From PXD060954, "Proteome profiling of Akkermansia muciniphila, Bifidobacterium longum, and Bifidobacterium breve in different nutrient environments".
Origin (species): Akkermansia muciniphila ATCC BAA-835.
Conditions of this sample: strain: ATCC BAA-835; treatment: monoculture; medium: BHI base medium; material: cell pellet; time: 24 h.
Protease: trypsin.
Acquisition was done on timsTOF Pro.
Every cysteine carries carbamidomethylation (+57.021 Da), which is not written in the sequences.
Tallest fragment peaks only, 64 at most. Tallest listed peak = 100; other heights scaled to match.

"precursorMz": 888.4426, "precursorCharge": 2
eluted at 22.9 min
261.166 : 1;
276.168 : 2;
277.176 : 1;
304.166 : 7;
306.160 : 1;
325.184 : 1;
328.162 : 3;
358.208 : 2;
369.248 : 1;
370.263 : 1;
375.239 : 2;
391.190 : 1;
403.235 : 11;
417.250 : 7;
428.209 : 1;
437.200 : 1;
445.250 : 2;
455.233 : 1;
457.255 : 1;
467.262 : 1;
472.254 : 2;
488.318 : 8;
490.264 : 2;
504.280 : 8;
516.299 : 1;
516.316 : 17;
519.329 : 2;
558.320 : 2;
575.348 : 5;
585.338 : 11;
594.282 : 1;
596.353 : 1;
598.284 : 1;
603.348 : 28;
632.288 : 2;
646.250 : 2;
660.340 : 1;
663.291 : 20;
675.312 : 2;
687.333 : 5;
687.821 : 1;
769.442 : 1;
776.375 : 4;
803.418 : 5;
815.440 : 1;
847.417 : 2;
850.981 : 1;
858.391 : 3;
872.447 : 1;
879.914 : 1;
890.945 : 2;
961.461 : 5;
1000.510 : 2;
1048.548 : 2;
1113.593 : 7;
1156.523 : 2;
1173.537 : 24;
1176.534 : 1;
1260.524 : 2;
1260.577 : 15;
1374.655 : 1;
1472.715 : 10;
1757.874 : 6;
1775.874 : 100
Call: FGVVLSPDGGALPEMMR [0.99]
Modifications: none
Elemental formula: C78H126N20O23S2
Calculated monoisotopic mass: 1774.8746 Da
Mass error: -2.2 ppm
Explained intensity: 76%
Bond coverage: 11 of 16
Protein's organism: Akkermansia muciniphila
Neutral mass: 1774.871 Da
Order taken from the database: F1-V3, P7-D8, P13-E14, M16-R17
Matched peaks: 1775.874 is precursor; 603.348 is b6; 1173.537 is y11; 663.291 is y5; 516.316 is b5; 1260.577 is y12; 403.235 is b4; 585.338 is b6-H2O; 1472.715 is y14; 1113.593 is b12; 304.166 is b3; 961.461 is y9; 687.333 is y13(2+); 776.375 is y6; 847.417 is y7; 1000.510 is b11; 375.239 is a4; 1156.523 is y11-NH3; 276.168 is a3; 369.248 is int. GVVL; 872.447 is b9; 306.160 is y2; 437.200 is y3; 815.440 is b8